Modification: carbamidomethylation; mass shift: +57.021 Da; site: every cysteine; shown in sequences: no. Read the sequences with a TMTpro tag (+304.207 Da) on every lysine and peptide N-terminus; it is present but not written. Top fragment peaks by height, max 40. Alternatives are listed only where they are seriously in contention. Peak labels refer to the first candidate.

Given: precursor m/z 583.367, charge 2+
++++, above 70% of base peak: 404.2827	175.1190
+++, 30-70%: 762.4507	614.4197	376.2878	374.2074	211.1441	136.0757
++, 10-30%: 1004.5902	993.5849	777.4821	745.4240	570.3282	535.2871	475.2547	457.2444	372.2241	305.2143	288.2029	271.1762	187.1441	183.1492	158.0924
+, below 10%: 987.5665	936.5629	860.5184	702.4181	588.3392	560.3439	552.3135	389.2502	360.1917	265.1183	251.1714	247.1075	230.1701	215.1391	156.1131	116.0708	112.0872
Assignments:
175.1190 y1 +R
288.2029 y2 +L
389.2502 y3 +T
552.3135 y4 +Y
762.4507 y6 +PL
404.2827 b1 +V
614.4197 b3 +PL
777.4821 b4 +Y
158.0924 y1-NH3
271.1762 y2-NH3
372.2241 y3-NH3
535.2871 y4-NH3
745.4240 y6-NH3
860.5184 b5-H2O
376.2878 a1
183.1492 int(PL-CO)
187.1441 int(TL-CO)
211.1441 int(PL)
215.1391 int(TL)
247.1075 int(YT-H2O)
265.1183 int(YT)
374.2074 int(PLY)
475.2547 int(PLYT)
588.3392 int(PLYTL)
112.0872 immonium R-NH3
136.0757 immonium Y
305.2143 tag ion
ID: VPLYTLR, near certain
Modified residues: only the fixed ones; Formula: C49[13C]7H93N11[15N]2O13; Intensity explained: 83%; Backbone bonds with an ion: 5 of 6; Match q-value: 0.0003; From protein: U8 snoRNA-decapping enzyme (NUDT16, Q96DE0); Observed mass: 1164.719 Da; Residues whose order the peaks leave open: P2-L3

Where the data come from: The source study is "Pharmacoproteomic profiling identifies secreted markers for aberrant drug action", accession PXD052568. Sample organism: Homo sapiens. Sample conditions: strain: HepaRG. Cleaved with trypsin.